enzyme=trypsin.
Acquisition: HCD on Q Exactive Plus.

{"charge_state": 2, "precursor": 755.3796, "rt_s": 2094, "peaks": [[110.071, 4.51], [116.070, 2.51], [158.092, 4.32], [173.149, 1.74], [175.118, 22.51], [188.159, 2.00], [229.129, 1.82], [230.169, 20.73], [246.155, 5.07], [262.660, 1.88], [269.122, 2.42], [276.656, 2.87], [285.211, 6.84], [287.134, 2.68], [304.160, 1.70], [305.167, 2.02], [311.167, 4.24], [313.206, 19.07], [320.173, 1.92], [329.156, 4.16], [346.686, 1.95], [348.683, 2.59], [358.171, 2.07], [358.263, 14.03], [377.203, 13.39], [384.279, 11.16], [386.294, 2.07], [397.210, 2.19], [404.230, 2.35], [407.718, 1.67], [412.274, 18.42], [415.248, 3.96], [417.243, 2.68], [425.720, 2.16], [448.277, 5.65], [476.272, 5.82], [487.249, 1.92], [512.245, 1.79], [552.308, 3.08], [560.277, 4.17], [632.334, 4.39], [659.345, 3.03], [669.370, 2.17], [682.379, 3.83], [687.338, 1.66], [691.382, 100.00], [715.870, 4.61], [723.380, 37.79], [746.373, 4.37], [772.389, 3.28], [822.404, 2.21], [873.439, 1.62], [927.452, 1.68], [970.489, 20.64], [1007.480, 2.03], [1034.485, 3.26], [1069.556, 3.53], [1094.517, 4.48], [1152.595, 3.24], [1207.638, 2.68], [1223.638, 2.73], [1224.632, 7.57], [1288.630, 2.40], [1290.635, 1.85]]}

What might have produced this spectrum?
[TMT6plex]-M[Oxidation]VPTGM[Oxidation]GASLER
Confidence: high
Could also be: none

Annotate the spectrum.
158.092: y1-17; 175.118: y1; 230.169: cleaved tag; 287.134: y2-17; 304.160: y2; 377.203: b1; 412.274: b2-64; 417.243: y3; 448.277: a2; 476.272: b2; 487.249: y4-17; 632.334: y6; 723.380: parent-64^2; 746.373: parent-18^2; 772.389: y8-64; 873.439: y9-64; 970.489: y10-64; 1034.485: y10; 1069.556: y11-64

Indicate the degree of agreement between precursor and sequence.
Calculation gives m/z 755.3838, hence an error of -5.5 ppm.